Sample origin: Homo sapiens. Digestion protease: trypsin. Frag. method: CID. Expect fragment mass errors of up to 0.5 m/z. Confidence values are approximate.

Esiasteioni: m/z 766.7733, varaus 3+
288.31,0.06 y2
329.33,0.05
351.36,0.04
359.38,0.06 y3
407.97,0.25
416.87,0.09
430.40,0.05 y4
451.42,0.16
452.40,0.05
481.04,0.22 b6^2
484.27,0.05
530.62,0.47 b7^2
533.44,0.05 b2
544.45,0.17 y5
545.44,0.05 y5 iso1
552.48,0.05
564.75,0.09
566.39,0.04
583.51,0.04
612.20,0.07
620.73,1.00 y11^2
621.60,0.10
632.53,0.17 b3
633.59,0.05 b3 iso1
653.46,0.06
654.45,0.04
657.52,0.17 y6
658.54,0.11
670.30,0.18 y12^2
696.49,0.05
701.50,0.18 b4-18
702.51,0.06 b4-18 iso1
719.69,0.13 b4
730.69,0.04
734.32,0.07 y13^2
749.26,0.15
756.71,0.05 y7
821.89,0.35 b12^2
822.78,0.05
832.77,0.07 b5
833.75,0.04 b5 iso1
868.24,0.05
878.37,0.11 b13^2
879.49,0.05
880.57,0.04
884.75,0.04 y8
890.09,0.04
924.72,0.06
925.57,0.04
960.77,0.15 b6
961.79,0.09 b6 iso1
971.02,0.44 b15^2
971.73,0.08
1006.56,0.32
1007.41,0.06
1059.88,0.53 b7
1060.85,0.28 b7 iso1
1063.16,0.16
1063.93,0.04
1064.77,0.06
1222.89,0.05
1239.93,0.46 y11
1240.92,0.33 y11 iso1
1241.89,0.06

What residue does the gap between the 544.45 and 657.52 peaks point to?
A difference of 113.07 is observed; it matches leucine or isoleucine (L/I), residue mass 113.08.

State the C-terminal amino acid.
Arginine, symbol R.

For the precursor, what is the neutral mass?
From (m/z − 1.00728) × 3 we get 2297.298 Da.

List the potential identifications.
- (tmtpro)-DLVSLQVPEEQVLNAALR | high, 99%

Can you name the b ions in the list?
b2, b3, b4, b5, b6, b7, b12, b13 and b15.

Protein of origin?
Protein phosphatase 1 regulatory subunit 35 (PPP1R35, Q8TAP8), residues 163 to 180.

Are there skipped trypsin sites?
Count: 0.